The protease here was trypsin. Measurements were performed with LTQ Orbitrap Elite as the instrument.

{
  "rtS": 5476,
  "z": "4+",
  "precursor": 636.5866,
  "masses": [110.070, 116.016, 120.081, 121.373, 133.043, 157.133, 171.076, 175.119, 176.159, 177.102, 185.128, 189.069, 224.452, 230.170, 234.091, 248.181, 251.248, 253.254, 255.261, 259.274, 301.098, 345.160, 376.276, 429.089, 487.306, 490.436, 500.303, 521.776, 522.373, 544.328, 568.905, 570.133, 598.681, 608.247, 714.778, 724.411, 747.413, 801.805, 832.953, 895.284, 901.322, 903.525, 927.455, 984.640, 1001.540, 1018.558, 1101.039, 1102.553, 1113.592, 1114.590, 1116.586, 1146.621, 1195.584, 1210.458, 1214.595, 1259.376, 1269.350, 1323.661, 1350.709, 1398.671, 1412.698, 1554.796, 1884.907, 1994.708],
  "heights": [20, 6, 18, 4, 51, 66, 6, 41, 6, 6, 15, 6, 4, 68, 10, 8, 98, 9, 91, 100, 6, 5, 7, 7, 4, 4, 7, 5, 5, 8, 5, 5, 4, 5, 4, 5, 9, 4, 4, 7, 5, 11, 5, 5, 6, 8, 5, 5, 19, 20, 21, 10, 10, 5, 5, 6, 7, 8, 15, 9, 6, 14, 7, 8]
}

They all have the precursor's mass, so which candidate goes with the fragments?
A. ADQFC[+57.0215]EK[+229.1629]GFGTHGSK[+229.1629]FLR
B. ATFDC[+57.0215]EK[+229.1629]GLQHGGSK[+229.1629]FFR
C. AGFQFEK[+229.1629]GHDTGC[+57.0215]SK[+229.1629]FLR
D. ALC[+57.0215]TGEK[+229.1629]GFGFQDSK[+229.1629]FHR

Option D: ALC[+57.0215]TGEK[+229.1629]GFGFQDSK[+229.1629]FHR. Matches among the b and y ions: 1 for A, 1 for B, 1 for C and 9 for D.

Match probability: 0.99
Fragment ions:
* 110.070 = imm H
* 120.081 = imm F
* 133.043 = imm C(cam)
* 157.133 = a2
* 175.119 = y1
* 185.128 = b2
* 230.170 = tag ion
* 345.160 = b3
* 544.328 = GEK[+229.1629] internal
* 903.525 = y5
* 1001.540 = y6-NH3
* 1018.558 = y6
* 1116.586 = b16++
* 1146.621 = y7
* 1350.709 = y9
* 1554.796 = y11